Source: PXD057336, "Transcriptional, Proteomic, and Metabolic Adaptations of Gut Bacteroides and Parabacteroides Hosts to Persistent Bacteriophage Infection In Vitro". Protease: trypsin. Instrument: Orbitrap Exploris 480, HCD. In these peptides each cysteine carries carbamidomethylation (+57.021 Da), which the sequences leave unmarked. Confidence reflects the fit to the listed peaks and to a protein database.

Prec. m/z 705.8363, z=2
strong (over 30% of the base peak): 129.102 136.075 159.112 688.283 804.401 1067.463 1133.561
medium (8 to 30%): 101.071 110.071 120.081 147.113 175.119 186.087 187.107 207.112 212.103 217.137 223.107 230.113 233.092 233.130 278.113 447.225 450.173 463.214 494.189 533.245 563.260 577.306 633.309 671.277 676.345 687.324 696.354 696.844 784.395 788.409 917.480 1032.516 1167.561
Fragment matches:
  101.07 imm. Q
  136.08 imm. Y
  175.12 y1
  278.11 b2
  450.17 y3
  494.19 b4
  563.26 y4
  676.35 y5
  804.40 y6
  917.48 y7
  1032.52 y8
  1133.56 y9
Call: YNTDIQLICDR (confidence 0.99)
Calculated monoisotopic mass: 1409.6609 Da
Observed mass: 1409.658 Da
Residues whose order the peaks leave open: Y1-N2, C9-D10